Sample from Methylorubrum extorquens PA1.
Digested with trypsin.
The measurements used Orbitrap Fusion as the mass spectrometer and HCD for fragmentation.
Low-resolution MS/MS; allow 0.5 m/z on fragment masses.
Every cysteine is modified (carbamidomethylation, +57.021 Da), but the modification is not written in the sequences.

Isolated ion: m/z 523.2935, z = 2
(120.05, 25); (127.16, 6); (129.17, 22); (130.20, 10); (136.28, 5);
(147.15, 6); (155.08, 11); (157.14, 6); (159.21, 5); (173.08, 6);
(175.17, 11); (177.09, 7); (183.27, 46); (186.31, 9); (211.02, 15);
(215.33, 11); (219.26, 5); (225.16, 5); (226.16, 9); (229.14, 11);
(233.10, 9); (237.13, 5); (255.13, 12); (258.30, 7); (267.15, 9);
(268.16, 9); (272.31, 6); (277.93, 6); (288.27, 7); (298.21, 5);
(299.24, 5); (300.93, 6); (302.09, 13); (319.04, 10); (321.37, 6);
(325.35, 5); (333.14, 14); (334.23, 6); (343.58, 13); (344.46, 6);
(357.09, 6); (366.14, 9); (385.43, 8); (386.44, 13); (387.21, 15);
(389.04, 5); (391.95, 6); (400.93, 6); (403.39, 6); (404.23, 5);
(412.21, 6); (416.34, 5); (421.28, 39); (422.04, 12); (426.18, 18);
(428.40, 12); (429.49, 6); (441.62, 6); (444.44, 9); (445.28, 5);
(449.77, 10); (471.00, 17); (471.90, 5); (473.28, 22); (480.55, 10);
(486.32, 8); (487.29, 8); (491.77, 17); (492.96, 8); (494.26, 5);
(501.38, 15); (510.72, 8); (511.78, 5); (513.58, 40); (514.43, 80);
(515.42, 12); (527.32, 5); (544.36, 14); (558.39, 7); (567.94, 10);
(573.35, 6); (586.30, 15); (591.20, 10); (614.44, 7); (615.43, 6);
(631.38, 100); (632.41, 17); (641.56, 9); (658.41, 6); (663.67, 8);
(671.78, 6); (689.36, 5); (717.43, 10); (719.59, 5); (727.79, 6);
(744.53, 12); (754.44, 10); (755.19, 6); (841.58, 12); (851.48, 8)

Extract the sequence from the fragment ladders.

A neutral mass of 1044.572 Da follows from the precursor at m/z 523.2935 with charge 2+.

We read the y series from the C-terminus, starting from water plus a proton (19.018):
y1 175.17: +156.15 = R
y2 288.27: +113.10 = L/I
y4 473.28: +185.01 = a gap (could be A + N, or G + K/Q, in either order)
y5 544.36: +71.08 = A
y6 631.38: +87.02 = S
y7 744.53: +113.15 = L/I
y8 841.58: +97.05 = P
From the end of the y ladder to the whole peptide (MH+): 204.00 = a gap (could be F + G, or G + M(+15.99), in either order)

b series read N-terminus first; origin at a proton (1.007):
b? 302.09: +301.08 = a gap (could be D + W, in either order)
b? 573.35: +271.26 = a gap (could be D + R, in either order)

Result: (204.00 Da)PLSA(185.01 Da)LR, incomplete where a mass is shown. Read L as L or I.

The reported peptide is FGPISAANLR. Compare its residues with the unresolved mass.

- FG: calculated 204.090, observed 204.00
- AN: calculated 185.080, observed 185.01
Its calculated mass is 1044.572 Da, and the precursor gives 1044.572.

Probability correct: 99%
Fragment annotation:
mz,ion
175.17,y1
288.27,y2
473.28,y4
544.36,y5
631.38,y6
744.53,y7
841.58,y8
421.28,y8(2+)
449.77,y9(2+)
302.09,b3
573.35,b6
157.14,y1-H2O
527.32,y5-NH3
614.44,y6-NH3
177.09,a2
387.21,a4
514.43,precursor-H2O(2+)
632.41,y6 13C